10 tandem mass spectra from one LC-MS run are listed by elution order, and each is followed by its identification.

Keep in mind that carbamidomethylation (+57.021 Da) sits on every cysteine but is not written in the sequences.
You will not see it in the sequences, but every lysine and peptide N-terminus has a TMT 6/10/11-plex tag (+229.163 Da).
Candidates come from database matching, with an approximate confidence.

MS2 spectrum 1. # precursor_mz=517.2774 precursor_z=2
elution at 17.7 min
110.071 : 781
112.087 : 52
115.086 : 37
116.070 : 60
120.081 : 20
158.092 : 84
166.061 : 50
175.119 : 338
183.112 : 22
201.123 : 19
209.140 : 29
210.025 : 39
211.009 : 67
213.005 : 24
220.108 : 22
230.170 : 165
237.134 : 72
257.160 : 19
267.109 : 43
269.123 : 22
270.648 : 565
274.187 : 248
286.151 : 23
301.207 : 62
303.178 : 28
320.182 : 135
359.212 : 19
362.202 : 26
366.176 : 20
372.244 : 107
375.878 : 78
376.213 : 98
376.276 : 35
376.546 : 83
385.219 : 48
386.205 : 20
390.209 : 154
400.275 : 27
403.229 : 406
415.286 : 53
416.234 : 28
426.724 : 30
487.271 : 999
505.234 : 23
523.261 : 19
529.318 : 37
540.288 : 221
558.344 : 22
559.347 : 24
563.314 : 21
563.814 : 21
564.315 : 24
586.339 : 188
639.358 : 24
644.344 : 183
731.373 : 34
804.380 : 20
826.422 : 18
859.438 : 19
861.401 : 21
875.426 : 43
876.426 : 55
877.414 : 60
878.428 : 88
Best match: GLEDSQR
Reliability: 0.90
Assignments: 175.12 = y1, 644.34 = b4, 230.17 = cleaved tag, 390.21 = y3, 158.09 = y1-17, 112.09 = immonium R-17, 529.32 = b3, 731.37 = b5, 303.18 = y2, 400.28 = b2, 286.15 = y2-17, 505.23 = y4, 859.44 = b6

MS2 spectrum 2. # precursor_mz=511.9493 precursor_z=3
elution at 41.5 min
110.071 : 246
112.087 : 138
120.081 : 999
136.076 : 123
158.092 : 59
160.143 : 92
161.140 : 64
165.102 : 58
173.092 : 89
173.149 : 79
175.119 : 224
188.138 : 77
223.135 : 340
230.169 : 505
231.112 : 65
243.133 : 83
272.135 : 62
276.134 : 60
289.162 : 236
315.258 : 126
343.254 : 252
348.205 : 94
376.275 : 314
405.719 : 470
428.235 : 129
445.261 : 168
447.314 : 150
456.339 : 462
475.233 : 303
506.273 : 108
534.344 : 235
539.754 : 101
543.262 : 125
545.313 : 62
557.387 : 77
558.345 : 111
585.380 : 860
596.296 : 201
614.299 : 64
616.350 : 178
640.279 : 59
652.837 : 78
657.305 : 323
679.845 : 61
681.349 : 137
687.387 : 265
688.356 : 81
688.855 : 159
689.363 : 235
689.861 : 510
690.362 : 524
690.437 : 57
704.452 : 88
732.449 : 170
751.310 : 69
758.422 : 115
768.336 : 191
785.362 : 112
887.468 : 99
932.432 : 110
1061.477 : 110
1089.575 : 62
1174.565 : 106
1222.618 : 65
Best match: LLEFQNDRGGR
Reliability: 0.99
Assignments: 120.08 = immonium F, 585.38 = b3, 230.17 = cleaved tag, 456.34 = b2, 223.14 = y4^2, 657.31 = y6-17, 475.23 = y8^2, 343.25 = b1, 289.16 = y3, 175.12 = y1, 596.30 = y10^2, 732.45 = b4, 445.26 = y4, 112.09 = immonium R-17, 428.24 = y4-17, 315.26 = a1, 543.26 = y5-17, 785.36 = y7-17, 932.43 = y8-17, 1061.48 = y9-17, 506.27 = parent-17^3, 1174.57 = y10-17, 539.75 = y9^2, 704.45 = a4, 243.13 = internal LE, 557.39 = a3, 272.14 = y3-17, 1089.58 = b7, 276.13 = internal FQ, 158.09 = y1-17

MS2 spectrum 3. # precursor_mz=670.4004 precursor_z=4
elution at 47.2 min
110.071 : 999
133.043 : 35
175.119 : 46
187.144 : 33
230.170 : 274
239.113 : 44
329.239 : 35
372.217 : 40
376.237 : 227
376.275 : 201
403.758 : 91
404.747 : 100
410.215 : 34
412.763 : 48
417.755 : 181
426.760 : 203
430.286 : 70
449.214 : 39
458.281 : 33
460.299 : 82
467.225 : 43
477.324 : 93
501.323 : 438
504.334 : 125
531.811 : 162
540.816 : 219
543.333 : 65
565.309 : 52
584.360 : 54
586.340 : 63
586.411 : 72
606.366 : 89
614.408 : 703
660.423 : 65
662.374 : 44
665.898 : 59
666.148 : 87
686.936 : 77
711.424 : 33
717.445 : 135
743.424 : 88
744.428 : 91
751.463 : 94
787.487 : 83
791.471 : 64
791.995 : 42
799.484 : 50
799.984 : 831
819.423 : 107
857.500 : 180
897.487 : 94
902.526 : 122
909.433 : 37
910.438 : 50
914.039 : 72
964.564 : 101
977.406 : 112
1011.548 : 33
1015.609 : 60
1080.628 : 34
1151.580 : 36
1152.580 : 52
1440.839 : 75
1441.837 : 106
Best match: TVAIHTLDPEKLGQGGVQK
Reliability: 0.98
Assignments: 110.07 = immonium H, 799.98 = y11^2, 614.41 = b4, 501.32 = b3, 230.17 = cleaved tag, 376.24 = b5^2, 540.82 = b8^2, 426.76 = b6^2, 376.28 = y1, 417.76 = b6-18^2, 857.50 = y12^2, 531.81 = b8-18^2, 717.45 = y5, 504.33 = y2, 902.53 = y7, 964.56 = y14^2, 751.46 = b5, 666.15 = parent-17^4, 686.94 = y9^2, 586.41 = a4, 914.04 = y13^2, 430.29 = b2, 660.42 = y4, 791.47 = y11-17^2, 1015.61 = y8, 665.90 = parent-18^4, 584.36 = internal PEK, 239.11 = internal HT, 467.23 = internal HTLD, 1080.63 = b8
Apparently also in the isolation window: AFVDSCLQLHETK/3 at m/z 669.36, with 477.32 = y2, 606.37 = y3, 662.37 = b4, 743.42 = y4, 909.43 = b6

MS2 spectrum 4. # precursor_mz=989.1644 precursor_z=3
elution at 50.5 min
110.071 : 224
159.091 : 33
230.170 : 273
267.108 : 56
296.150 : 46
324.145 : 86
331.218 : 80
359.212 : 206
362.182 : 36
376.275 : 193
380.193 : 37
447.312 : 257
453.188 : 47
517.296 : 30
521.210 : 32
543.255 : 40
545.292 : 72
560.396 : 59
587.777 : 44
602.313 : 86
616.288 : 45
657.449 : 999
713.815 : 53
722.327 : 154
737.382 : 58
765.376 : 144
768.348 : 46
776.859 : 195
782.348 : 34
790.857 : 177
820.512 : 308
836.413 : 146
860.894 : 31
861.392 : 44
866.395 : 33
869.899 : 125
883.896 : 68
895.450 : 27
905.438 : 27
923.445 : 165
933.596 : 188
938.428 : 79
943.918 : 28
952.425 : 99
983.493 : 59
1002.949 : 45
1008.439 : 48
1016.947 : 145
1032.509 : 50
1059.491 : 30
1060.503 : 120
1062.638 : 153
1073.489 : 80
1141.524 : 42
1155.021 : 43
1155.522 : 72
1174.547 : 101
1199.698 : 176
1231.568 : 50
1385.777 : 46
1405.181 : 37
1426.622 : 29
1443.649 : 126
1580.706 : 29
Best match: EWGYASHNGPDHWHELYPIAK
Reliability: 0.99
Assignments: 657.45 = y4, 820.51 = y5, 230.17 = cleaved tag, 447.31 = y2, 110.07 = immonium H, 359.21 = b1, 376.28 = y1, 933.60 = y6, 790.86 = b12^2, 1199.70 = y8, 923.45 = b6, 722.33 = b11^2, 1062.64 = y7, 836.41 = b5, 1016.95 = b15^2, 765.38 = b4, 1443.65 = b11, 1060.50 = b7, 1174.55 = b8, 952.43 = b14^2, 324.15 = internal HW, 602.31 = b3, 331.22 = a1, 1073.49 = b16^2, 1155.52 = b17^2 13C, 545.29 = b2, 883.90 = b13^2, 560.40 = y3, 983.49 = parent-17^3, 737.38 = a4, 267.11 = internal HE, 713.82 = b11-17^2, 1032.51 = a7, 1231.57 = b9, 1008.44 = b15-17^2, 453.19 = internal WHE, 296.15 = internal HW-28, 1385.78 = y9, 616.29 = b9^2, 587.78 = b8^2, 1155.02 = b17^2, 543.26 = internal HELY, 380.19 = internal HEL, 362.18 = internal HEL-18, 782.35 = b12-17^2, 159.09 = immonium W, 517.30 = a2, 1580.71 = b12, 1426.62 = b11-17, 943.92 = b14-17^2, 895.45 = a6, 905.44 = b6-18

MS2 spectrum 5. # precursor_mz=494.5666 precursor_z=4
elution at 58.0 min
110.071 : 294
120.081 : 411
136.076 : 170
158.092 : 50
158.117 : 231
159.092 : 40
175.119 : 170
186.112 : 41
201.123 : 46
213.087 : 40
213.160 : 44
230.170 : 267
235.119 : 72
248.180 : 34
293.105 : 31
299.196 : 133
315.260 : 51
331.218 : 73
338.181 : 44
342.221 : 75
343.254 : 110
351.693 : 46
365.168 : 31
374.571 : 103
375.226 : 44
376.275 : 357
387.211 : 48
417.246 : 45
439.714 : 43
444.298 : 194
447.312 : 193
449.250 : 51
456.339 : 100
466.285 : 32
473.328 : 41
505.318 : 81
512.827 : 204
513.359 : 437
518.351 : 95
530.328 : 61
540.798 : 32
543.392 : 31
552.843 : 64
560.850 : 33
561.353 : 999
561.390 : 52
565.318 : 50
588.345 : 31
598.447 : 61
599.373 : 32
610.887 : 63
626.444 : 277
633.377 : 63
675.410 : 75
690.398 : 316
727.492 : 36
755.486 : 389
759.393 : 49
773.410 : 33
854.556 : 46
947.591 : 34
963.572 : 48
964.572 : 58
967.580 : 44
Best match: LIGIEVPHKLLER
Reliability: 0.99
Assignments: 561.35 = y7^2, 513.36 = b3, 755.49 = b5, 110.07 = immonium H, 626.44 = b4, 230.17 = cleaved tag, 512.83 = y6^2, 444.30 = y5^2, 175.12 = y1, 343.25 = b1, 374.57 = y7^3, 456.34 = b2, 675.41 = y9^2, 342.22 = y6^3, 235.12 = internal PH, 552.84 = y7-17^2, 610.89 = y8^2, 530.33 = y4, 598.45 = a4, 315.26 = a1, 158.09 = y1-17, 854.56 = b6, 417.25 = y3, 727.49 = a5, 947.59 = internal PHKLLE

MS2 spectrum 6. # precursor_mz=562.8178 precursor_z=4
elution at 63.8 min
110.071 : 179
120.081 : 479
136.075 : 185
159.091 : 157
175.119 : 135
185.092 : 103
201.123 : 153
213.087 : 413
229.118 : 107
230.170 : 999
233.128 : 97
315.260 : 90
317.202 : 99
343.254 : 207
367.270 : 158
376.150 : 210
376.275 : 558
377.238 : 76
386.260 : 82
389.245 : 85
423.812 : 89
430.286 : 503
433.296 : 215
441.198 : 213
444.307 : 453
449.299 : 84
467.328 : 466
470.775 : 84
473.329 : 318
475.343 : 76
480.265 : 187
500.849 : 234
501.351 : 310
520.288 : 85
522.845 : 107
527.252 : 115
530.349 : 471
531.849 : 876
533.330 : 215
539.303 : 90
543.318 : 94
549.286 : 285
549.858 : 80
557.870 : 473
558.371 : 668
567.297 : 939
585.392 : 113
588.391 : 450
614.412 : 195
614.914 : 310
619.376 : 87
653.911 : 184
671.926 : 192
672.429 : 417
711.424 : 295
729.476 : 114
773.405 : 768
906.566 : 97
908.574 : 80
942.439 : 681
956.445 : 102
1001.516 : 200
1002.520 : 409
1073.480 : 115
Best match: SYSPYDMLESIKK
Reliability: 0.99
Assignments: 230.17 = cleaved tag, 567.30 = b3, 531.85 = y5^2, 942.44 = b6, 376.28 = y1, 467.33 = y4^2, 588.39 = y6^2, 711.42 = y8^2, 549.29 = b3-18, 376.15 = internal PYD, 480.27 = b2, 136.08 = immonium Y, 653.91 = y7^2, 367.27 = y2^2, 1073.48 = b7, 522.85 = y5-18^2, 317.20 = b1, 539.30 = a3, 423.81 = y3^2

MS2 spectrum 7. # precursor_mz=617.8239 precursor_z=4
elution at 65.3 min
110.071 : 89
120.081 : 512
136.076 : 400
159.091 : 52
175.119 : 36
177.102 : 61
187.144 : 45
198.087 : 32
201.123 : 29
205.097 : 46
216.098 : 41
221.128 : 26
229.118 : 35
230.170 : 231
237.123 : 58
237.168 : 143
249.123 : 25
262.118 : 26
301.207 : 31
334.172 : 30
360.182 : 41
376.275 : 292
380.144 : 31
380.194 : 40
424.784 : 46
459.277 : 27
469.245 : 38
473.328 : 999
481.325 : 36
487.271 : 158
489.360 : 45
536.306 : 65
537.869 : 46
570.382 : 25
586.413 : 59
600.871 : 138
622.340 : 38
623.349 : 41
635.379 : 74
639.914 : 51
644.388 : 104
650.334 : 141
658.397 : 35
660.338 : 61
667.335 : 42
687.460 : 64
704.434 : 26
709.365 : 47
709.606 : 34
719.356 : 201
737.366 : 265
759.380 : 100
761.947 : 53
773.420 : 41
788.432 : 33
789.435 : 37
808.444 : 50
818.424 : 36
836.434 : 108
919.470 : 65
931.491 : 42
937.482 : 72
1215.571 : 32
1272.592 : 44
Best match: AGEYSVTYDGFNTFTIPK
Reliability: 0.99
Assignments: 473.33 = y2, 120.08 = immonium F, 136.08 = immonium Y, 376.28 = y1, 737.37 = b5, 230.17 = cleaved tag, 719.36 = b5-18, 487.27 = b3, 237.17 = y2^2, 650.33 = b4, 836.43 = b6, 937.48 = b7, 919.47 = b7-18, 687.46 = y4, 177.10 = internal GF-28, 586.41 = y3, 808.44 = a6, 205.10 = internal GF, 1272.59 = b10, 216.10 = internal NT, 622.34 = a4, 818.42 = b6-18, 198.09 = internal NT-18, 1215.57 = b9, 301.21 = b1, 380.14 = internal EYS, 201.12 = internal VT, 459.28 = a3, 221.13 = internal TF-28, 262.12 = internal FN, 249.12 = internal TF

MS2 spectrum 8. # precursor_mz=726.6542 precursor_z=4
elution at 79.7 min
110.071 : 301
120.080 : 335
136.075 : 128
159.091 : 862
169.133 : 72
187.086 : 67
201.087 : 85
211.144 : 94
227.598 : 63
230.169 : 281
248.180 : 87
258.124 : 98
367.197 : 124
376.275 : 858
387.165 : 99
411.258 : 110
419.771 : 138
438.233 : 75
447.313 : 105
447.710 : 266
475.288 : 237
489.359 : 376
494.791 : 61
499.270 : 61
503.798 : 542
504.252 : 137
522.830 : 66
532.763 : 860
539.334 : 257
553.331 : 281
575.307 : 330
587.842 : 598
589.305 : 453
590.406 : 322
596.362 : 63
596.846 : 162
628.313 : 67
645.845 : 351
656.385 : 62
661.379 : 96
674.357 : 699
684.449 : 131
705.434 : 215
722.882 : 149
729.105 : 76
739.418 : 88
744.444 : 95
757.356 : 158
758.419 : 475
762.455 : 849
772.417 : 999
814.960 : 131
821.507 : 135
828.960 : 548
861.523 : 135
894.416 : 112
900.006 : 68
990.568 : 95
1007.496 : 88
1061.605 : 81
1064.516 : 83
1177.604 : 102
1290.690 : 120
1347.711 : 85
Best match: GPDEEHLGILGPVIWAEVGDTIK
Reliability: 0.99
Assignments: 772.42 = b13^2, 159.09 = immonium W, 532.76 = b8^2, 376.28 = y1, 762.46 = y5, 674.36 = b11^2, 828.96 = b14^2, 589.31 = b9^2, 489.36 = y2, 645.85 = b10^2, 590.41 = y3, 110.07 = immonium H, 230.17 = cleaved tag, 447.71 = b6^2, 705.43 = y4, 757.36 = b5, 722.88 = b12^2, 504.25 = b7^2, 861.52 = y6, 1290.69 = b10, 894.42 = b6, 1177.60 = b9, 387.17 = internal WAE, 258.12 = internal WA, 744.44 = y5-18, 990.57 = y7, 1007.50 = b7, 1347.71 = b11, 201.09 = internal AE, 1064.52 = b8, 1061.61 = y8, 628.31 = b4, 499.27 = b3

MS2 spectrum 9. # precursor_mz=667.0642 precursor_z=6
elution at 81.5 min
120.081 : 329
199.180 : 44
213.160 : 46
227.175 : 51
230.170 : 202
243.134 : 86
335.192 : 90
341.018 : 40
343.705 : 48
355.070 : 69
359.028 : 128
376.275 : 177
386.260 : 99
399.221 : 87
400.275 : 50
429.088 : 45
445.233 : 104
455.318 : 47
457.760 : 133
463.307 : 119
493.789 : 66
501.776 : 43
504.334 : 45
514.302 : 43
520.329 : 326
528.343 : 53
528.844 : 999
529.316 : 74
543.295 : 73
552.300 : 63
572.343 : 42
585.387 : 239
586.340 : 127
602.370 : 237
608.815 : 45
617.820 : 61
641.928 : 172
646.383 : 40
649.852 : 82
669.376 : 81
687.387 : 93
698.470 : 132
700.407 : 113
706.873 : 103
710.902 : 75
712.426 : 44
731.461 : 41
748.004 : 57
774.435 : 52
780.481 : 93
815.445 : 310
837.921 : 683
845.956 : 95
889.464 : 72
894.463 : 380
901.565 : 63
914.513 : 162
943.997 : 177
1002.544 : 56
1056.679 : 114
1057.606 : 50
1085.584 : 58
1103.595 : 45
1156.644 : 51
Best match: VAEGTQVLELPFKGDDITMVLILPKPEK
Reliability: 0.99
Assignments: 528.84 = y5^2, 120.08 = immonium F, 520.33 = y5-17^2, 815.45 = b6, 585.39 = y6^2, 602.37 = y3, 230.17 = cleaved tag, 376.28 = y1, 641.93 = y7^2, 914.51 = b7, 698.47 = y8^2, 586.34 = b4, 1056.68 = y5, 687.39 = b5, 243.13 = internal LE, 669.38 = b5-18, 529.32 = b3, 889.46 = internal PFKGDD, 748.00 = y9^2, 774.44 = internal PFKGD, 1156.64 = b9, 227.18 = internal LI, 400.28 = b2, 455.32 = internal PK, 213.16 = internal VL, 199.18 = internal LI-28

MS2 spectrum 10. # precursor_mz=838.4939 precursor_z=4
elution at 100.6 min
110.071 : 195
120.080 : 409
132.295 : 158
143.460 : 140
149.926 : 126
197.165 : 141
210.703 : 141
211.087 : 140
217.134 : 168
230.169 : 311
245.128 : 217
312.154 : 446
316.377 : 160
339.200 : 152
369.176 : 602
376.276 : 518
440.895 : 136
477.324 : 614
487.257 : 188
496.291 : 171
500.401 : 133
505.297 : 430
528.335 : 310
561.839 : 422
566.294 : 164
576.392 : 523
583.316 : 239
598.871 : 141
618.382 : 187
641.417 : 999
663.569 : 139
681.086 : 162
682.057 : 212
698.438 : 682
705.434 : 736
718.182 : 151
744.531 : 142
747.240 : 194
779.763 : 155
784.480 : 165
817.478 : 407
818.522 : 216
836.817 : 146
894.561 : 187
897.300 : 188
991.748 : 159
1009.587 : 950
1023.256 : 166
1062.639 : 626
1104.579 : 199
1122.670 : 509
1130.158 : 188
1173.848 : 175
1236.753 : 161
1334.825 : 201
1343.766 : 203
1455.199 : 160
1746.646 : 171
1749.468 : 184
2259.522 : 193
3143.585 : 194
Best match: ALGGIGPVDLLVNNAALVIMQPFLEVTK
Reliability: 0.90
Assignments: 641.42 = b5, 1009.59 = b9, 705.43 = y4, 698.44 = b6, 1062.64 = y7, 477.32 = y2, 369.18 = internal GPVD, 576.39 = y3, 376.28 = y1, 1122.67 = b10, 312.15 = internal PVD, 120.08 = immonium F, 230.17 = cleaved tag, 528.34 = b4, 245.13 = internal PF, 818.52 = y5, 1334.83 = b12, 487.26 = internal PFLE, 894.56 = b8, 217.13 = internal PF-28

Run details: Species of origin: Mus musculus. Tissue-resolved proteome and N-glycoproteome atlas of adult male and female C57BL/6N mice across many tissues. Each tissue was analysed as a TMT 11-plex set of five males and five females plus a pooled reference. Sample conditions: strain: C57BL/6N; sex: male and female mixed in TMT set. Cleaved with trypsin. The instrument in this experiment was Orbitrap Exploris 240; ions were fragmented by HCD.